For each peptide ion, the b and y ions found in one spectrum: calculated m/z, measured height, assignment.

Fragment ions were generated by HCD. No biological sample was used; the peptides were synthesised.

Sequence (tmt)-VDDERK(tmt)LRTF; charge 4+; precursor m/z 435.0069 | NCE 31
350.56 (rel. 4) y6+++
393.58 (rel. 100) y7+++
431.92 (rel. 8) y8+++
444.27 (rel. 5) b2
447.29 (rel. 2) y5++
559.29 (rel. 22) b3

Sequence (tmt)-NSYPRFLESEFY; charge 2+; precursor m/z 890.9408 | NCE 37
182.08 (rel. 22) y1
329.15 (rel. 29) y2
344.21 (rel. 32) b1
431.25 (rel. 46) b2
497.77 (rel. 7) b6++
554.31 (rel. 9) b7++
594.31 (rel. 95) b3
618.83 (rel. 48) b8++
662.35 (rel. 23) b9++
691.36 (rel. 4) b4
726.87 (rel. 100) b10++
800.40 (rel. 26) b11++
847.46 (rel. 4) b5
994.53 (rel. 4) b6
1107.61 (rel. 3) b7
1187.57 (rel. 37) y9
1236.66 (rel. 9) b8
1323.69 (rel. 5) b9
1350.64 (rel. 15) y10
1437.67 (rel. 23) y11
1452.73 (rel. 14) b10
1599.80 (rel. 2) b11

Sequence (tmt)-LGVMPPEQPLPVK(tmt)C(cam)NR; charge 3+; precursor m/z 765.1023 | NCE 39
175.12 (rel. 8) y1
289.16 (rel. 2) y2
343.25 (rel. 14) b1
400.28 (rel. 27) b2
449.19 (rel. 4) y3
499.34 (rel. 74) b3
501.79 (rel. 18) y6++
558.33 (rel. 2) y7++
606.86 (rel. 13) y8++
630.38 (rel. 100) b4
670.89 (rel. 3) y9++
727.44 (rel. 3) b5
735.41 (rel. 2) y10++
783.93 (rel. 7) y11++
806.45 (rel. 3) y4
832.46 (rel. 17) y12++
897.98 (rel. 2) y13++
905.52 (rel. 2) y5
953.53 (rel. 10) b7
1002.57 (rel. 28) y6
1081.59 (rel. 7) b8
1115.66 (rel. 4) y7
1212.71 (rel. 17) y8
1340.77 (rel. 2) y9
1469.81 (rel. 1) y10
1566.86 (rel. 1) y11
1663.92 (rel. 1) y12

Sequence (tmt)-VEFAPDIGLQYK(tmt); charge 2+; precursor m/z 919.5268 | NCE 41
329.24 (rel. 41) b1
376.28 (rel. 69) y1
458.28 (rel. 100) b2
539.34 (rel. 34) y2
605.35 (rel. 63) b3
667.40 (rel. 20) y3
676.39 (rel. 43) b4
773.44 (rel. 1) b5
780.48 (rel. 7) y4
837.50 (rel. 17) y5
888.47 (rel. 33) b6
950.59 (rel. 13) y6
1001.55 (rel. 5) b7
1058.57 (rel. 9) b8
1065.61 (rel. 2) y7
1162.67 (rel. 15) y8
1171.66 (rel. 3) b9
1233.70 (rel. 3) y9
1299.71 (rel. 1) b10
1380.77 (rel. 1) y10
1509.82 (rel. 1) y11

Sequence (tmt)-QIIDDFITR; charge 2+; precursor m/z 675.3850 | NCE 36
175.12 (rel. 52) y1
276.17 (rel. 5) y2
326.18 (rel. 24) y5++
358.23 (rel. 58) b1
471.31 (rel. 39) b2
536.32 (rel. 100) y4
584.40 (rel. 13) b3
651.35 (rel. 72) y5
699.42 (rel. 45) b4
766.37 (rel. 6) y6
814.45 (rel. 98) b5
879.46 (rel. 21) y7
961.52 (rel. 50) b6
992.54 (rel. 37) y8
1074.60 (rel. 17) b7
1175.65 (rel. 5) b8

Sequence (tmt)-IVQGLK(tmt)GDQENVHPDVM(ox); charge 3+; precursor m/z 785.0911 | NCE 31
166.05 (rel. 13) y1
265.12 (rel. 22) y2
343.25 (rel. 18) b1
380.15 (rel. 5) y3
442.32 (rel. 9) b2
477.20 (rel. 100) y4
549.38 (rel. 10) b6++
570.38 (rel. 6) b3
577.89 (rel. 3) b7++
614.26 (rel. 9) y5
635.40 (rel. 36) b8++
699.43 (rel. 7) b9++
740.49 (rel. 3) b5
763.95 (rel. 12) b10++
820.97 (rel. 62) b11++
870.51 (rel. 58) b12++
939.04 (rel. 35) b13++

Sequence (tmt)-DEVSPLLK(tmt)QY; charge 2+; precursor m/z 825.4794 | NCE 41
310.14 (rel. 1) y2
345.20 (rel. 61) b1
474.24 (rel. 100) b2
573.31 (rel. 45) b3
660.34 (rel. 44) b4
667.40 (rel. 24) y3
670.91 (rel. 10) b8++
734.94 (rel. 3) b9++
757.39 (rel. 7) b5
780.48 (rel. 12) y4
870.48 (rel. 25) b6
893.57 (rel. 3) y5
983.56 (rel. 11) b7
990.62 (rel. 16) y6
1077.65 (rel. 8) y7
1176.72 (rel. 2) y8
1305.76 (rel. 2) y9

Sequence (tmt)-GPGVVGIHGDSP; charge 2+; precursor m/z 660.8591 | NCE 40
116.07 (rel. 8) y1
203.10 (rel. 4) y2
287.19 (rel. 9) b1
441.27 (rel. 10) b3
473.79 (rel. 11) b8++
502.30 (rel. 6) b9++
512.21 (rel. 8) y5
540.33 (rel. 42) b4
559.81 (rel. 20) b10++
603.33 (rel. 5) b11++
639.40 (rel. 22) b5
696.42 (rel. 100) b6
809.51 (rel. 53) b7
946.57 (rel. 2) b8

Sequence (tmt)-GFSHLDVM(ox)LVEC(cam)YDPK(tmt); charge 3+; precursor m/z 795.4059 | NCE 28
237.17 (rel. 2) y2++
329.68 (rel. 4) b4++
376.28 (rel. 6) y1
386.22 (rel. 3) b5++
443.73 (rel. 26) b6++
456.23 (rel. 1) y5++
473.33 (rel. 100) y2
493.27 (rel. 25) b7++
521.29 (rel. 2) b3
566.79 (rel. 91) b8++
588.36 (rel. 14) y3
623.33 (rel. 57) b9++
658.35 (rel. 5) b4
672.86 (rel. 24) b10++
737.38 (rel. 18) b11++
751.42 (rel. 18) y4
771.44 (rel. 4) b5
817.40 (rel. 5) b12++
886.46 (rel. 5) b6
911.45 (rel. 12) y5
956.44 (rel. 4) b14++
985.53 (rel. 4) b7
1040.49 (rel. 16) y6
1132.57 (rel. 1) b8
1139.56 (rel. 5) y7
1245.65 (rel. 1) b9
1252.64 (rel. 2) y8